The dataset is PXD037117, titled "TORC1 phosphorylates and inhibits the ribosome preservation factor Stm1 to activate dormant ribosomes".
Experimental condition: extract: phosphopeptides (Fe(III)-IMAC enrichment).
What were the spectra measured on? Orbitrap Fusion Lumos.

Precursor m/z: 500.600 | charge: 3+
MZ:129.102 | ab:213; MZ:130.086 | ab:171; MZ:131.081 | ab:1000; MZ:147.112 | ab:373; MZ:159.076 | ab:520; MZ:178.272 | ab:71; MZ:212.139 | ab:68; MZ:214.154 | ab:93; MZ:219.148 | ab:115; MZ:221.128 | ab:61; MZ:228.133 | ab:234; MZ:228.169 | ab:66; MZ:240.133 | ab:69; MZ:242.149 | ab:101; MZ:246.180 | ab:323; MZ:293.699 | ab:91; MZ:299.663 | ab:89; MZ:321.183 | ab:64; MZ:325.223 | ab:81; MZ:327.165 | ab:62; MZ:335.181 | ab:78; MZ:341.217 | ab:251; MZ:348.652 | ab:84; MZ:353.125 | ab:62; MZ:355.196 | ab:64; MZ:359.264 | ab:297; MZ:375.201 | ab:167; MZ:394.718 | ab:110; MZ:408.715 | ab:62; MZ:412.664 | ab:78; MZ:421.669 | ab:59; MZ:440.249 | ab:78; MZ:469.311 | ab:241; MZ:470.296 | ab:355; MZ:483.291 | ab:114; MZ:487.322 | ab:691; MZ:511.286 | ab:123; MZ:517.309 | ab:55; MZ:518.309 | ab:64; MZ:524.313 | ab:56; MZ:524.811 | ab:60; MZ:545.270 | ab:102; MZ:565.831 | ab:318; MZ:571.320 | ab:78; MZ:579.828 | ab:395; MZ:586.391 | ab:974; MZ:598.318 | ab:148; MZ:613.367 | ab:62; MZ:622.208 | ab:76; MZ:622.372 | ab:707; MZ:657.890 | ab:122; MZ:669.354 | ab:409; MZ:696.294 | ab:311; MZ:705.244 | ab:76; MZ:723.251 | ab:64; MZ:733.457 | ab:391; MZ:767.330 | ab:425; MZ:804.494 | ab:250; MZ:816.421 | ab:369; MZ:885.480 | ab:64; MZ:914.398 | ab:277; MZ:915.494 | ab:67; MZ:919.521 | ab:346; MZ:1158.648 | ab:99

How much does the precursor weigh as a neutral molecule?
Evaluating 3 × (m/z − 1.00728) gives 1498.778 Da.

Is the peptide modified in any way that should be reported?
Yes, the following: phosphorylation on T4.

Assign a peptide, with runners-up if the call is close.
SALT(+79.97)KDAFVQIVK
Confidence in the match: 99%
Not ruled out: none

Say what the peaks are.
129.102 -> y1-H2O, 130.086 -> y1-NH3, 131.081 -> a2, 147.112 -> y1, 159.076 -> b2, 228.133 -> internal-VQ, 228.169 -> y2-H2O, 242.149 -> b5-H3PO4++, 246.180 -> y2, 293.699 -> y5++, 299.663 -> b6-H3PO4++, 335.181 -> b7-H3PO4++, 341.217 -> internal-VQI, 348.652 -> b6++, 355.196 -> b4-H3PO4, 359.264 -> y3, 375.201 -> internal-FVQ, 408.715 -> b8-H3PO4++, 469.311 -> y4-H2O, 470.296 -> y4-NH3, 483.291 -> b5-H3PO4, 487.322 -> y4, 524.313 -> y9++, 524.811 -> y9++ 13C, 565.831 -> y10-H3PO4++, 586.391 -> y5, 598.318 -> b6-H3PO4, 622.372 -> y11-H3PO4++, 657.890 -> y12-H3PO4++, 669.354 -> b7-H3PO4, 696.294 -> b6, 733.457 -> y6, 767.330 -> b7, 804.494 -> y7, 816.421 -> b8-H3PO4, 914.398 -> b8, 915.494 -> b9-H3PO4, 919.521 -> y8

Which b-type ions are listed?
b2, b6, b7 and b8.

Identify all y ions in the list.
y1, y2, y3, y4, y5, y6, y7, y8 and y9.

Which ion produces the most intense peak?
m/z 131.081 represents a2, namely the first 2 residues (SA), charge 1+, minus CO.

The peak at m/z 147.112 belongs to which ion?
The peak at m/z 147.112 is y1: the last residue (K), charge 1+.